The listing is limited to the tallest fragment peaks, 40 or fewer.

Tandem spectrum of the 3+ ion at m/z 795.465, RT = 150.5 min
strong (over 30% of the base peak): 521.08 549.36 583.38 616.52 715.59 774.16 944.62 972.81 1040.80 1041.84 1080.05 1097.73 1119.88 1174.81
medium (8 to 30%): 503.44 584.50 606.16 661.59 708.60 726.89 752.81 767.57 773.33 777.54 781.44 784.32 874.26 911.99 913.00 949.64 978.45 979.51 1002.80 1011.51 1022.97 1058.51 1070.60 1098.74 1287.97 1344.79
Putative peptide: LIAEGVTTFIEIGPGK[+43.0058]VLSGLVK
Certainty: high, 90%
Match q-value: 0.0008
Source protein: Malonyl CoA-acyl carrier protein transacylase (fabD, P71019)
Protein positions: 264-286
Protein's organism: Bacillus subtilis
Peak assignments:
y5+	503.44
y6+	616.52
y7+	715.59
y10+	1040.80
y10++	521.08
y11+	1097.73
y11++	549.36
y12++	606.16
y14++	726.89
y19++	979.51
y21++	1080.05
b6+	583.38
b11+	1174.81
b12+	1287.97
b13+	1344.79
b22++	1119.88
y13-H2O++	661.59
b8-H2O+	767.57
b21++ or y21-H2O++	1070.60
y10+ isotope	1041.84
y11+ isotope	1098.74

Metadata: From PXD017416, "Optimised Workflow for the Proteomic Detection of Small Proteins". Sample: Bacillus subtilis subsp. subtilis str. 168. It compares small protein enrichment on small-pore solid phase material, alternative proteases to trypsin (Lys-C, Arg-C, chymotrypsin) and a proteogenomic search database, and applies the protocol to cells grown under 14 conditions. Sample conditions: strain: 168 trp+; material: cells; extract: Lys-C digest; method: LTQ Orbitrap Elite, CID. The digesting enzyme was trypsin. Precursors were fragmented using CID. The fragment scans are low resolution (about ±0.5 m/z).